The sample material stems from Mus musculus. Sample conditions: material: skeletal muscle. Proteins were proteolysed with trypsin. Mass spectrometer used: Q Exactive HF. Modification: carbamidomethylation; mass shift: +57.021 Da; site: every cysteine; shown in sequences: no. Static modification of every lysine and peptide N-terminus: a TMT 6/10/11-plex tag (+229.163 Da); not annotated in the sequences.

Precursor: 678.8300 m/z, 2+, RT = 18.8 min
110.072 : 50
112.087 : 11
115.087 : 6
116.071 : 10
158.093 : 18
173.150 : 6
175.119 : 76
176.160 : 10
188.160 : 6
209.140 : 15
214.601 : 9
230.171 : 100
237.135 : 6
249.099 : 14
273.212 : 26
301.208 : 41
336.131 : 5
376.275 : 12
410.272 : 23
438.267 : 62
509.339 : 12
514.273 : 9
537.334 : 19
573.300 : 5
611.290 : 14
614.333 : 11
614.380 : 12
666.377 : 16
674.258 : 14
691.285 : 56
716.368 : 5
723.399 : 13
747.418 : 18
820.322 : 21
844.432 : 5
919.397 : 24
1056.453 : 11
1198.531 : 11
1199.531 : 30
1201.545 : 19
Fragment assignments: H immonium at 110.072, R-NH3 immonium at 112.087, y1-NH3+ at 158.093, y1+ at 175.119, HV-CO internal at 209.140, tag ion at 230.171, HV internal at 237.135, a1+ at 273.212, b1+ at 301.208, a2+ at 410.272, b2+ at 438.267, a3+ at 509.339, b3+ at 537.334, b4+ at 666.377, y6-NH3+ at 674.258, y6+ at 691.285, b5+ at 723.399, y7+ at 820.322, y8+ at 919.397, y9+ at 1056.453
Putative peptide: AHVEGPSCDR [confident]
Chemical formula: C52[13C]4H90N17[15N]O19S | Calculated monoisotopic mass: 1355.6455 Da | Precursor error: -0.0 ppm | Taxon: Mus musculus | Precursor neutral mass: 1355.645 Da | Residues whose order the peaks leave open: P6-D9